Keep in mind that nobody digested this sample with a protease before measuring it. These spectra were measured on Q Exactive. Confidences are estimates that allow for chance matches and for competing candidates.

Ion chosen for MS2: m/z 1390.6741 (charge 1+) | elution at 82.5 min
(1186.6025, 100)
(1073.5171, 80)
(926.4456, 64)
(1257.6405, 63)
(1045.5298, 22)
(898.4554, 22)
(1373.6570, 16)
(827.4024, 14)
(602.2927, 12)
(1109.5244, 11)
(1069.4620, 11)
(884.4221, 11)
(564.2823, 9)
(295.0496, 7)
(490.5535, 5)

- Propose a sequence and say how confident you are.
  1) [-17.0265]-QLGPQGPQHFIAD: very high, 99%

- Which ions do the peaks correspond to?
  1186.6025 is b11; 1073.5171 is b10; 926.4456 is b9; 1257.6405 is b12; 898.4554 is a9; 1373.6570 is p-NH3; 827.4024 is y7; 602.2927 is y5; 1109.5244 is y10; 884.4221 is y8; 564.2823 is b6